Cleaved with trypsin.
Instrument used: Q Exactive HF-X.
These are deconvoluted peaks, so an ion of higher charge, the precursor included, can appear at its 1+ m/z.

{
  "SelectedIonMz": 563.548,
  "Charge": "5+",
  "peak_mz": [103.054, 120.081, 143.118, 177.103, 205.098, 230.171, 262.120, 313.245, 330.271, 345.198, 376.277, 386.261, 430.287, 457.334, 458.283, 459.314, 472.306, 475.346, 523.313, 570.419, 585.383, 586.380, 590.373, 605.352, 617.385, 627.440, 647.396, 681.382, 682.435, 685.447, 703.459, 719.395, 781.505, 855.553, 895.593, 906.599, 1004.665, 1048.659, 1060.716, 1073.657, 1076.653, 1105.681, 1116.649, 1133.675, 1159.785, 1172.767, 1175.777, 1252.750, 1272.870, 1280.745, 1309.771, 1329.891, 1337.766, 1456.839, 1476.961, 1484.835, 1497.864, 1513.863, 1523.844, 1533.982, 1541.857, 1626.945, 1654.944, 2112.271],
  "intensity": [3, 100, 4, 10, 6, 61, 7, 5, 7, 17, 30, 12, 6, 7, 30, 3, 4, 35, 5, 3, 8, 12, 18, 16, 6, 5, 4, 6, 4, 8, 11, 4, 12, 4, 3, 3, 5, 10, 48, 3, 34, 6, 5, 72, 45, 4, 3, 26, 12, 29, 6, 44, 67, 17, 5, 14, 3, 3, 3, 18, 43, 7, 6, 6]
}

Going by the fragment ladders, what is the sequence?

For the precursor at m/z 563.548 in charge state 5+, the neutral mass is 2812.704 Da.

y ions in order from the C-terminus, measured from water plus a proton (19.018):
y1 376.277: +357.259 = K(+229.16)
y2 475.346: +99.069 = V
y3 590.373: +115.027 = D
y4 703.459: +113.086 = L/I
y5 1060.716: +357.257 = K(+229.16)
y6 1159.785: +99.069 = V
y7 1272.870: +113.085 = L/I
y8 1329.891: +57.021 = G
y9 1476.961: +147.070 = F
y10 1533.982: +57.021 = G
Step from the last y ion to MH+: 1279.73 = an open gap

b-ion ladder, read starting at the N-terminus, from a single proton (1.007):
b1 345.198: +344.191 = D with the terminal +229.16
b2 458.283: +113.085 = L/I
b3 605.352: +147.069 = F
b4 719.395: +114.043 = N
b5 1076.653: +357.258 = K(+229.16)
b6 1133.675: +57.022 = G
b7 1280.745: +147.070 = F
b8 1337.766: +57.021 = G
b9 1484.835: +147.069 = F
b10 1541.857: +57.022 = G
b11 1654.944: +113.087 = L/I

The peptide [TMT6plex]-DIFNK[TMT6plex]GFGFGLVK[TMT6plex]LDVK[TMT6plex] is the match, with a theoretical mass of 2812.703 Da. The masses do not tell L from I, so that choice is not read from the ladders.

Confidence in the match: 0.99
Labelled peaks: 120.08 is imm F, 177.10 is int GF-CO, 205.10 is int GF, 230.17 is intact tag, 262.12 is int FN, 345.20 is b1, 376.28 is y1, 430.29 is a2, 457.33 is y2-H2O, 458.28 is b2, 472.31 is int NK[TMT6plex], 475.35 is y2, 570.42 is int LVK[TMT6plex], 586.38 is int K[TMT6plex]LD, 590.37 is y3, 605.35 is b3, 627.44 is int GLVK[TMT6plex], 685.45 is y4-H2O, 703.46 is y4, 719.40 is b4, 1048.66 is a5, 1060.72 is y5, 1076.65 is b5, 1105.68 is a6, 1116.65 is b6-NH3, 1133.68 is b6, 1159.79 is y6, 1252.75 is a7, 1272.87 is y7, 1280.75 is b7, 1309.77 is a8, 1329.89 is y8, 1337.77 is b8, 1456.84 is a9, 1476.96 is y9, 1484.84 is b9, 1513.86 is a10, 1523.84 is b10-H2O, 1533.98 is y10, 1541.86 is b10, 1626.95 is a11, 1654.94 is b11